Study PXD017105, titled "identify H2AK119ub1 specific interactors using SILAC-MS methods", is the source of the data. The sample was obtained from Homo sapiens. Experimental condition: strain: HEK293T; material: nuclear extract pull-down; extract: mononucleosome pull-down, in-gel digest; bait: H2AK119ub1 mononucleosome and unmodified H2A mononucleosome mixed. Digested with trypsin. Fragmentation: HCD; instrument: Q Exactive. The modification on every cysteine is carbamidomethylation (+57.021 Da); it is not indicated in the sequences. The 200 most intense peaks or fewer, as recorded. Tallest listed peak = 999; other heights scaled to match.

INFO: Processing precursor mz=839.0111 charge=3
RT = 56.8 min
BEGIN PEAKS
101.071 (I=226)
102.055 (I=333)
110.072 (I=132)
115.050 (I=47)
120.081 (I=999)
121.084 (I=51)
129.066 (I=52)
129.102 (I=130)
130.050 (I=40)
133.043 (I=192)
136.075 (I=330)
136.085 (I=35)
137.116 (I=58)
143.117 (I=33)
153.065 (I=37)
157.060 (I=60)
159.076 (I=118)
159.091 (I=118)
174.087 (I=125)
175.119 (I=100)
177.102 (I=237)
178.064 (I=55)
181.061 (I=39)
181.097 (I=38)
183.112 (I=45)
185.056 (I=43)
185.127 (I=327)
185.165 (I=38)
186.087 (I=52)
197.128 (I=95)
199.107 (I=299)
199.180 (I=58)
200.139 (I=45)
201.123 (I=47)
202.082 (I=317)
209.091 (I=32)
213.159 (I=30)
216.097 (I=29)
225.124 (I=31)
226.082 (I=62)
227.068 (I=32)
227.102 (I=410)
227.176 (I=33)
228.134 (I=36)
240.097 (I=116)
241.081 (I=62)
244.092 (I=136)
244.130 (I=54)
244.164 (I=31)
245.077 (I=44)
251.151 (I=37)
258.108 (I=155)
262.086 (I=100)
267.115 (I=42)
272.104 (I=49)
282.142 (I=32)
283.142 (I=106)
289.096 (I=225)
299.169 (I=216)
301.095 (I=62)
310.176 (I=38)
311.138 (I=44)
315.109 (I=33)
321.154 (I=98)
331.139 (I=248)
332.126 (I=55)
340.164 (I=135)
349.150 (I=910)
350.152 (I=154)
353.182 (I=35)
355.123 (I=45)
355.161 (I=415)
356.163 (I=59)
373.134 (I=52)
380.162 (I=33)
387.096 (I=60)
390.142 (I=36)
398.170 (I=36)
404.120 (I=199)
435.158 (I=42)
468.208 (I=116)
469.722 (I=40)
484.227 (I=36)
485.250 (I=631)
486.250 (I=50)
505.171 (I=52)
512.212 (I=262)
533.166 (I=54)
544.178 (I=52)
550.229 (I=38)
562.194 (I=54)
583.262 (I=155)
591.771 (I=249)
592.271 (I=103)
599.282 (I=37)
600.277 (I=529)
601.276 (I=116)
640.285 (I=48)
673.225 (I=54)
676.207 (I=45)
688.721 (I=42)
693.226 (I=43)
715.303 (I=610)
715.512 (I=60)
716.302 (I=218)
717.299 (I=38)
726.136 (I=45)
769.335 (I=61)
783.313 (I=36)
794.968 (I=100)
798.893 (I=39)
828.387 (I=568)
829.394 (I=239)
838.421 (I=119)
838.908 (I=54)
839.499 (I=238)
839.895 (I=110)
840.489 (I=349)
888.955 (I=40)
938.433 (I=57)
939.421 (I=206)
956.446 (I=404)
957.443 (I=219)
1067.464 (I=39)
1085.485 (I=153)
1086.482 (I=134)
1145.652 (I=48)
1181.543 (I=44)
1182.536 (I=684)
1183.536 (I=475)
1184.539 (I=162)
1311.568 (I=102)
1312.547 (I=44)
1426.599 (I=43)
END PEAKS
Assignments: 185.127 = y1, 299.169 = y2, 485.250 = y3, 600.277 = y4, 715.303 = y5, 828.387 = y6, 956.446 = y7, 1085.485 = y8, 1182.536 = y9, 591.771 = y9^2, 1311.568 = y10, 1426.599 = y11, 202.082 = b2, 349.150 = b3, 512.212 = b4, 282.142 = y2-NH3, 938.433 = y7-H2O, 939.421 = y7-NH3, 469.722 = y7-H2O^2, 1067.464 = y8-H2O, 583.262 = y9-NH3^2, 185.056 = b2-NH3, 331.139 = b3-H2O, 332.126 = b3-NH3, 783.313 = b7-H2O, 174.087 = a2, 321.154 = a3, 159.076 = internal GT, 199.107 = internal EP-CO, 209.091 = internal EP-H2O, 216.097 = internal QD-CO, 227.068 = internal DE-H2O, 227.102 = internal EP, 240.097 = internal EQ-H2O, 244.092 = internal QD, 245.077 = internal DE, 258.108 = internal EQ, 262.086 = internal TC, 283.142 = internal FY-CO, 289.096 = internal CQ, 311.138 = internal FY, 355.123 = internal QDE-H2O, 355.161 = internal PEQ, 373.134 = internal QDE, 380.162 = internal SFY-H2O, 390.142 = internal TCQ, 398.170 = internal SFY, 404.120 = internal CQD, 505.171 = internal TCQD, 533.166 = internal CQDE, 101.071 = immonium Q, 102.055 = immonium E, 120.081 = immonium F, 133.043 = immonium C(cam), 136.075 = immonium Y, 159.091 = immonium W, 121.084 = immonium F isotope, 350.152 = b3 isotope, 356.163 = internal PEQ isotope, 486.250 = y3 isotope, 592.271 = y9^2 isotope, 601.276 = y4 isotope, 716.302 = y5 isotope, 717.299 = y5 2nd isotope, 829.394 = y6 isotope, 957.443 = y7 isotope, 1086.482 = y8 isotope, 1183.536 = y9 isotope, 1184.539 = y9 2nd isotope
Potential peptides:
1. NSFYMGTCQDEPEQLDDWNR(+10) 0.99
Modified residues: a heavy SILAC label on R20 | Error: +0.9 ppm | Protein's organism: Homo sapiens | Precursor neutral mass: 2514.011 Da | Order taken from the database: N1-S2, M5-Q9